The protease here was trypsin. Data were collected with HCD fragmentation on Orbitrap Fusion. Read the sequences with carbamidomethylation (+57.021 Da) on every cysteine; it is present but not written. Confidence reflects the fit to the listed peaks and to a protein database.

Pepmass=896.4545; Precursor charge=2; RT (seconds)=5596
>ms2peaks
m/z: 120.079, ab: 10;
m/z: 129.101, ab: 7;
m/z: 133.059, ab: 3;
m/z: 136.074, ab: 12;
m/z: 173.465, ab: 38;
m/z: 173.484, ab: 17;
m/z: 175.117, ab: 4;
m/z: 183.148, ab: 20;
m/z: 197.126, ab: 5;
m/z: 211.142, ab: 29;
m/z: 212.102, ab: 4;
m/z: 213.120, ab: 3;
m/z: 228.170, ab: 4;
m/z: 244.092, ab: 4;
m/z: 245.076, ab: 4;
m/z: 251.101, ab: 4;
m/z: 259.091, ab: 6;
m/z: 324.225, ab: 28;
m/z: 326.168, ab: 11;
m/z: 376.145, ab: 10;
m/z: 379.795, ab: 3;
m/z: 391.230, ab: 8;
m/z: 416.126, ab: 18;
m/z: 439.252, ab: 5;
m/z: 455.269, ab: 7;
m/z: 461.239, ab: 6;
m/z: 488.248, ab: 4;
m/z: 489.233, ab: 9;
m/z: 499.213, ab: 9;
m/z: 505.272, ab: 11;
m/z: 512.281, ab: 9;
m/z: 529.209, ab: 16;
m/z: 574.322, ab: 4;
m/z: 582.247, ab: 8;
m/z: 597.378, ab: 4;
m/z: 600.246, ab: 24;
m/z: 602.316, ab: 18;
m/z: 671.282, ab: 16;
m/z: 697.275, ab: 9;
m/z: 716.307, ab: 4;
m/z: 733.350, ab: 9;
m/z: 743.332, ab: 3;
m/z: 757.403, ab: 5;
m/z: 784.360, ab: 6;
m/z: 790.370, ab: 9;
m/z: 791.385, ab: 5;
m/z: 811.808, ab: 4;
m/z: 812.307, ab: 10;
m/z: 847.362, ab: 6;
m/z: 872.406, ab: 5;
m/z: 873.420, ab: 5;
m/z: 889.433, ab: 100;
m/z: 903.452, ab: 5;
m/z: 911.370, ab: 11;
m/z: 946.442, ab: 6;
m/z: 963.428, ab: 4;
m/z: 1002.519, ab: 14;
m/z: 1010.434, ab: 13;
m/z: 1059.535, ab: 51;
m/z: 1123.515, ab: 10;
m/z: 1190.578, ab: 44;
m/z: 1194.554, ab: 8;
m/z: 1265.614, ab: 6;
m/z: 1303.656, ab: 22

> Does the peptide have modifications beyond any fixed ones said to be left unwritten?
None to report.

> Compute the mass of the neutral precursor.
1790.894 Da, from (m/z − 1.00728) × 2.

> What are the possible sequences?
  YDPLLMGIPASENPFK [very strong]

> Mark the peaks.
| m/z | ion |
|---|---|
| 889.433 | y8 |
| 1059.535 | y10 |
| 1190.578 | y11 |
| 211.142 | int. PL |
| 324.225 | int. PLL |
| 1303.656 | y12 |
| 183.148 | int. PL-CO |
| 602.316 | b5 |
| 1002.519 | y9 |
| 136.074 | Y immonium |
| 326.168 | int. DPL |
| 505.272 | y4 |
| 376.145 | b3 |
| 120.079 | F immonium |
| 733.350 | b6 |
| 790.370 | b7 |
| 499.213 | int. PASEN |
| 489.233 | b4 |
| 391.230 | y3 |
| 129.101 | y1-H2O |
| 903.452 | b8 |
| 757.403 | y14++ |
| 439.252 | int. DPLL |
| 872.406 | y8-NH3 |
| 488.248 | y4-NH3 |
| 574.322 | a5 |
| 244.092 | int. EN |
| 212.102 | int. NP |
| 251.101 | a2 |

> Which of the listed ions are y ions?
y3, y4, y8, y9, y10, y11, y12 and y14.

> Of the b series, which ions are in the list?
b3, b4, b5, b6, b7 and b8.

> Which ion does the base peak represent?
The ion y8 gives the peak at m/z 889.433; it corresponds to the last 8 residues (PASENPFK), charge 1+.

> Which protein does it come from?
Guanine nucleotide-binding protein subunit gamma (ROHU_028431, A0A498M5P9), residues 57 to 72; number of other genes with the same peptide: 1.